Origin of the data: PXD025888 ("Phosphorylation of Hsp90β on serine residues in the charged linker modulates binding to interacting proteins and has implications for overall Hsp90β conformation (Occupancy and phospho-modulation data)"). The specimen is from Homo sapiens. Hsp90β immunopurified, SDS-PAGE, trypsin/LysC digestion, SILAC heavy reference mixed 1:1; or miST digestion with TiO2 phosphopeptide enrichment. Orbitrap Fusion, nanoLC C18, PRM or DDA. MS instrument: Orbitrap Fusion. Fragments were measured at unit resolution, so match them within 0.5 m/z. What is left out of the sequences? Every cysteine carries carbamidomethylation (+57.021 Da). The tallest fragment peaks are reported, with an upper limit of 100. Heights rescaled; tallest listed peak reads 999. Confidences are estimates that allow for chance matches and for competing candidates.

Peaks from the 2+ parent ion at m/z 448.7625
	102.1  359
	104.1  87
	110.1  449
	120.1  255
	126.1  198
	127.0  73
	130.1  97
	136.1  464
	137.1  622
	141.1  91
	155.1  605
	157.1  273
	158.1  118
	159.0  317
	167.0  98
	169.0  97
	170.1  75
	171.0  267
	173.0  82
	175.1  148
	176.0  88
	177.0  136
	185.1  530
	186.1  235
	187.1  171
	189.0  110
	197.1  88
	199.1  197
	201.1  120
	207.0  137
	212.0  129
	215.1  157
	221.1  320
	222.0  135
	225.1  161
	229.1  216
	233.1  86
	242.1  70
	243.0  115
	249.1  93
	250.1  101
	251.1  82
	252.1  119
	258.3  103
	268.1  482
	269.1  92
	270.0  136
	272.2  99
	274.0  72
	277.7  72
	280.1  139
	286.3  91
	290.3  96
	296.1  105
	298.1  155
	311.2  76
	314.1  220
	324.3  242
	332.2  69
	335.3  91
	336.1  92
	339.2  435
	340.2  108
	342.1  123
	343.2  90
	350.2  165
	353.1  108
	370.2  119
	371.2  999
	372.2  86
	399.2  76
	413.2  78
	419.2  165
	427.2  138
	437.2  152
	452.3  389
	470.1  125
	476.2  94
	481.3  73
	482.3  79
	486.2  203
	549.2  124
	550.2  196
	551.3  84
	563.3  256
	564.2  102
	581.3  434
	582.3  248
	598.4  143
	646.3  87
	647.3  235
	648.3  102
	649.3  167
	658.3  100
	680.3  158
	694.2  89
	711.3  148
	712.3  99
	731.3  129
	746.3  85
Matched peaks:
102.1: a1
137.1: y1-H2O
155.1: y1
189.0: a2
199.1: b2-H2O
268.1: y2
298.1: b3-H2O
339.2: y3
427.2: b4-H2O
452.3: y4
563.3: y5-H2O
564.2: y5-H2O 13C
581.3: y5
680.3: y6
Call: ESVELALK(+8)
Match confidence: 0.99
Mods: a heavy SILAC label on K8; Elemental formula: C33[13C]6H69N7[15N]2O14; Calculated monoisotopic mass: 895.5106 Da; Error: -0.2 ppm; From protein: 17S U2 SnRNP complex component HTATSF1 (HTATSF1, O43719); Taxon: Homo sapiens; Residues whose order the peaks leave open: E1-S2